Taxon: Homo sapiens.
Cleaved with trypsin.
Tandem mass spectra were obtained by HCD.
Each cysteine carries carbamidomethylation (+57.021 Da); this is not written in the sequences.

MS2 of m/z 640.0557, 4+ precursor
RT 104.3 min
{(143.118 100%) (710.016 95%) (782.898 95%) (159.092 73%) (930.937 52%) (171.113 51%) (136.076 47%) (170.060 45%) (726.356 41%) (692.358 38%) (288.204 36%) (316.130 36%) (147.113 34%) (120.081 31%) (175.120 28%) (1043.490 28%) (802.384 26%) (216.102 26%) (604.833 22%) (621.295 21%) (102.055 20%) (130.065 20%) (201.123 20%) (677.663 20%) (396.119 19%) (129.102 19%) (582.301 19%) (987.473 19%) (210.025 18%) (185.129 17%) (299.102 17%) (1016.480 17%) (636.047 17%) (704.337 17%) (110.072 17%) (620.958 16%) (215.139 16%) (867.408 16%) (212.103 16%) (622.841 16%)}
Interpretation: WENPGLGAESHTDSLRN[Deamidated]SSTEIR
Match confidence: 90%
Could also be: none
Chemical formula: C106H165N33O41
Matched intensity: 41%
Bonds covered: 10 of 22
Protein's organism: Homo sapiens
Neutral mass: 2556.194 Da
Assigned peaks:
mz,ion
102.055,imm(E)
110.072,imm(H)
159.092,imm(W)
175.120,y1+
288.204,y2+
316.130,b2+
582.301,y10++
620.958,y17+++
621.295,y17+++ isotope
677.663,y19+++
692.358,y6+
710.016,y20+++
802.384,y14++
867.408,b16-NH3++
930.937,y17++
987.473,y18++